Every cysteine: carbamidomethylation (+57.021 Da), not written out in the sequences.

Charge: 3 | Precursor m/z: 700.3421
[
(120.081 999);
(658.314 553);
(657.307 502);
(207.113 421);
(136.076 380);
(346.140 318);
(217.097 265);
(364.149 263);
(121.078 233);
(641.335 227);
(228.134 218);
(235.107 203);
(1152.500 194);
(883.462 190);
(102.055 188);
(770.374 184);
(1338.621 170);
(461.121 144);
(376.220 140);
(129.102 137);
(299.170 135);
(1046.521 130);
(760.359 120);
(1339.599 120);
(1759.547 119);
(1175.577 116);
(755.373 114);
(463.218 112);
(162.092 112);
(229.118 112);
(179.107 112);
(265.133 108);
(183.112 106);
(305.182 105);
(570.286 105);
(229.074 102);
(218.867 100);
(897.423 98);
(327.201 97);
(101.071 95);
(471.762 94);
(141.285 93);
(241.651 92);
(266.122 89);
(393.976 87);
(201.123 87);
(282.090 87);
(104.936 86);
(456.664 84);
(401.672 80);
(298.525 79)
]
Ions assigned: 305.182 is y3 +TGK; 376.220 is y4 +A; 641.335 is y7 +AGH; 770.374 is y8 +E; 883.462 is y9 +L; 1046.521 is y10 +Y; 1175.577 is y11 +E; 1338.621 is y12 +Y; 235.107 is b2 +FS; 364.149 is b3 +E; 463.218 is b4 +V; 129.102 is y1-H2O; 760.359 is y14-H2O²⁺; 217.097 is b2-H2O; 346.140 is b3-H2O; 207.113 is a2; 201.123 is internal EV-CO; 228.134 is internal VQ; 229.118 is internal EV; 266.122 is internal AGH; 299.170 is internal VQA; 327.201 is internal VVQ; 101.071 is immonium Q; 102.055 is immonium E; 120.081 is immonium F; 136.076 is immonium Y
Peptide: FSEVVQAYEYLEAGHATGK, probability 99%
Modifications: none; Calculated monoisotopic mass: 2098.0007 Da; Bond coverage: 11 of 18; Protein's organism: Physcomitrium patens

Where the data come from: This sample is of Physcomitrium patens origin. The study asks how loss of the plastid/mitochondrial glutathione reductase GR1 affects the moss proteome and redox balance. Wild-type background (redox sensor line) and gr1 knockout protonema were metabolically labelled with 15N and mixed, under low light or after 1 h of high light, with one label swap per light condition. Sample details: material: protonema; treatment: low light; mixed genotypes: wild type background (plastid roGFP2 sensor line) and gr1 knockout. The sample was digested using trypsin. Spectra from Q Exactive, fragmentation method HCD.